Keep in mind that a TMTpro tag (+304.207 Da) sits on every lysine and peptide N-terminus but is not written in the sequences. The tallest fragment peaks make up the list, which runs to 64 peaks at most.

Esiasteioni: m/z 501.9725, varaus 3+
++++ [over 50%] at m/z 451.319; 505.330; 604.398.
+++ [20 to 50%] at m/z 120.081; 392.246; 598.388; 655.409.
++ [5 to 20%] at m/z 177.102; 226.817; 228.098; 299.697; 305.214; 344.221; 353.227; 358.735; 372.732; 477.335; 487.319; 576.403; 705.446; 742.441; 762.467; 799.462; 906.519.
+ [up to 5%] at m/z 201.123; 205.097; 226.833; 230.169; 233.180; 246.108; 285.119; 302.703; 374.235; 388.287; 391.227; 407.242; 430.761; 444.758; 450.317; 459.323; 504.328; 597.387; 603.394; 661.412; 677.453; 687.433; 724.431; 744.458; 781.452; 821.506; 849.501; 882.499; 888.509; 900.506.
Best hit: SIVTGSGFK (almost certain)
Formula: C56[13C]14H116N12[15N]4O19
Calculated monoisotopic mass: 1502.8954 Da
Mass error: +0.2 ppm
Cleavages seen: 8 of 8
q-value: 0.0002
Protein: Aspartate--tRNA(Asp/Asn) ligase (aspS, Q6MI59)
Position in protein: 342-350
Taxon: Bdellovibrio bacteriovorus
Observed mass: 1502.896 Da
Annotation:
* 451.32 = y1
* 598.39 = y2
* 299.70 = y2²⁺
* 655.41 = y3
* 742.44 = y4
* 799.46 = y5
* 900.51 = y6
* 392.25 = b1
* 505.33 = b2
* 604.40 = b3
* 705.45 = b4
* 762.47 = b5
* 849.50 = b6
* 906.52 = b7
* 724.43 = y4-H2O
* 781.45 = y5-H2O
* 391.23 = y5-H2O²⁺
* 882.50 = y6-H2O
* 487.32 = b2-H2O
* 687.43 = b4-H2O
* 744.46 = b5-H2O
* 888.51 = b7-H2O
* 477.34 = a2
* 576.40 = a3
* 677.45 = a4
* 821.51 = a6
* 177.10 = int. GF-CO
* 201.12 = int. VT
* 205.10 = int. GF
* 228.10 = int. TGS-H2O
* 246.11 = int. TGS
* 120.08 = immonium F
* 305.21 = tag ion

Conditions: The sample derives from Bdellovibrio bacteriovorus HD100. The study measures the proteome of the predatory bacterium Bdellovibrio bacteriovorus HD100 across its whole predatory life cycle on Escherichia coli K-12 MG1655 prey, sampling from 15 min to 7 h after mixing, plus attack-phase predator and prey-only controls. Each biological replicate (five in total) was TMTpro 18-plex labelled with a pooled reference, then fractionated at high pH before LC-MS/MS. Experimental condition: strain: HD100 and K-12 MG1655; material: cell pellet; genotype: wild type; medium: Ca/HEPES buffer. The proteins had been digested by trypsin. Source instrument: Orbitrap Fusion Lumos.